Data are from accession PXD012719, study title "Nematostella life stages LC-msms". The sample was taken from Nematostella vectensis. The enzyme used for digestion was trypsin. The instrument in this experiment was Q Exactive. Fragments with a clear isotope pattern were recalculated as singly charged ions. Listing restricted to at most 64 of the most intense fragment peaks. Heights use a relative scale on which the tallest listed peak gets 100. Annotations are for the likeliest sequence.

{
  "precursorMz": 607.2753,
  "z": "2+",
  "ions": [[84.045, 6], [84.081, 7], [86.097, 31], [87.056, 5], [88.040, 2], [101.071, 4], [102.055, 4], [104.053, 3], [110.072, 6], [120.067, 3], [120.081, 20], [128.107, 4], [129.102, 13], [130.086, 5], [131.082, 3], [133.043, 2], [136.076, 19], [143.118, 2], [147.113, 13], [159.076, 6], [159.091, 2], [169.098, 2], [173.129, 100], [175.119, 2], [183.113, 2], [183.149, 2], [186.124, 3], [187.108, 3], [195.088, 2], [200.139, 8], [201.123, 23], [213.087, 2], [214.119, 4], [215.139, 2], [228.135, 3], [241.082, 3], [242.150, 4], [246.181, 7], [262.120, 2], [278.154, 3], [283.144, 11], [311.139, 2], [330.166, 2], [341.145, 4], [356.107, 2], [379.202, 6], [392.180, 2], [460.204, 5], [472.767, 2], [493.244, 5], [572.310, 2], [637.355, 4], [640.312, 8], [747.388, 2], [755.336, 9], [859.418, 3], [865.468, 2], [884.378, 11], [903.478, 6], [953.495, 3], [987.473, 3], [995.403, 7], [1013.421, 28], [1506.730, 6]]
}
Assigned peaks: immonium E-H2O = 84.045; immonium K-NH3 = 84.081; immonium L/I = 86.097; immonium N = 87.056; immonium D = 88.040; immonium E = 102.055; immonium M = 104.053; immonium F = 120.081; y1-H2O = 129.102; y1-NH3 = 130.086; y1 = 147.113; a2 = 173.129; b2-H2O = 183.113; b2 = 201.123; internal FN = 262.120; y2 = 278.154; b3 = 330.166; y3 = 379.202; y4 = 493.244; y5 = 640.312; y6 = 755.336; y7 = 884.378; y8-H2O = 995.403; y8 = 1013.421
Call: SIEEDFNTMK
Match probability: 99%
Formula: C51H80N12O20S
Calculated monoisotopic mass: 1212.5333 Da
Mass error: +2.3 ppm
Bonds covered: 8 of 9
Residues the ladder does not order: S1-I2